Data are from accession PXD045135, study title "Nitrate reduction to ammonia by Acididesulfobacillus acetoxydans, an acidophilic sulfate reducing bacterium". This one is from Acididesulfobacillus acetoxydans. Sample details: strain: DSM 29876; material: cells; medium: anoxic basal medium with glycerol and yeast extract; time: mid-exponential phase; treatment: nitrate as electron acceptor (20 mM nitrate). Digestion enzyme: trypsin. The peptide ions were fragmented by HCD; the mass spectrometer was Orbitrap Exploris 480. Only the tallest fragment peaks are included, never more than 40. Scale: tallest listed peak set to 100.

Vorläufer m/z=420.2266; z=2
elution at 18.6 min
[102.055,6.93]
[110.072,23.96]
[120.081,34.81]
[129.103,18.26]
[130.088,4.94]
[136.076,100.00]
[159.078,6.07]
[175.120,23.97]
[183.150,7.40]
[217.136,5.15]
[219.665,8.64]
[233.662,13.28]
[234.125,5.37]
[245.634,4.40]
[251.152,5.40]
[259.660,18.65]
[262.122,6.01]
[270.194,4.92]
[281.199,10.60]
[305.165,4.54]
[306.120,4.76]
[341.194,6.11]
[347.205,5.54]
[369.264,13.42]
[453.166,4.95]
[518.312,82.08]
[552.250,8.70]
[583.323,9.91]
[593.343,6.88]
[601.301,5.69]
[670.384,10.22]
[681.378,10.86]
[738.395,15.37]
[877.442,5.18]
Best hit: TGYPVFR (98%)
Modifications: none; Chemical formula: C40H58N10O10; Theoretical neutral mass: 838.4337 Da; Precursor error: +5.8 ppm; Intensity explained: 60%; Bond coverage: 4 of 6; Taxon: Acididesulfobacillus acetoxydans
Labelled peaks: 120.081 [F immonium], 136.076 [Y immonium], 159.078 [b2], 175.120 [y1], 259.660 [y4^2], 305.165 [y2-NH3], 341.194 [y5^2], 518.312 [y4], 681.378 [y5], 738.395 [y6]